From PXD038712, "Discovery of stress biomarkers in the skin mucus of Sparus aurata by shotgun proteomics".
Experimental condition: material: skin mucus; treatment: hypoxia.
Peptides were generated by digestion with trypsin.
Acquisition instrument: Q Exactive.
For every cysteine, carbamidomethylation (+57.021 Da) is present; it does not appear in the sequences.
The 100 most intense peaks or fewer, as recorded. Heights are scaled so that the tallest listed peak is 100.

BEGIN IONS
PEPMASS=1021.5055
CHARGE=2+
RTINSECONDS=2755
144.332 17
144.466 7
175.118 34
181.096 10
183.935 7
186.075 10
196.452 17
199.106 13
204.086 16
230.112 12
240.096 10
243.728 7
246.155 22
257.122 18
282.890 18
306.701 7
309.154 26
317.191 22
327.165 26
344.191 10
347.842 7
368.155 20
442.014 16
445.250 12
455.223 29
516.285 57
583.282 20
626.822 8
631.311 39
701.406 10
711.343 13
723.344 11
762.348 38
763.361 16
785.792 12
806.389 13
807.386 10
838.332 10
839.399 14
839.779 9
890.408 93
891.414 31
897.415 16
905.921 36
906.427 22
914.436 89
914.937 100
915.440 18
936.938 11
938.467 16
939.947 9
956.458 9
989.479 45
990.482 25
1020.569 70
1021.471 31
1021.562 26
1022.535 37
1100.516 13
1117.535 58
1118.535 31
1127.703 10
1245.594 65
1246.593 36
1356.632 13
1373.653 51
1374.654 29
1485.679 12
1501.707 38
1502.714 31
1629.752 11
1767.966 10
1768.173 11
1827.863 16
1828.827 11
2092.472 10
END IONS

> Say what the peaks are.
y1+ = 175.12, int. TP-H2O = 181.10, int. TP = 199.11, int. TQ = 230.11, y2+ = 246.16, int. QQ = 257.12, int. PTQ-H2O = 309.15, y3+ = 317.19, int. PTQ = 327.17, y4+ = 445.25, int. PTQQ = 455.22, y5+ = 516.29, int. PTQQQ = 583.28, y6+ = 631.31, y7+ = 762.35, y14-H2O++ = 806.39, y8+ = 890.41, y8+ M+1 = 891.41, y16-NH3++ = 905.92, y16-NH3++ M+1 = 906.43, y16++ = 914.44, y16++ M+1 = 914.94, y16++ M+2 = 915.44, y9+ = 989.48, y9+ M+1 = 990.48, y10-NH3+ = 1100.52, y10+ = 1117.54, y10+ M+1 = 1118.54, y11+ = 1245.59, y11+ M+1 = 1246.59, y12-NH3+ = 1356.63, y12+ = 1373.65, y12+ M+1 = 1374.65, y13+ = 1501.71, y13+ M+1 = 1502.71, y14+ = 1629.75, y16+ = 1827.86

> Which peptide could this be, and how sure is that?
ITPTQQQQQVQMDAQAAR
Chance of being right: 0.99
Other contenders: none

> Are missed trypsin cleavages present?
Zero missed sites.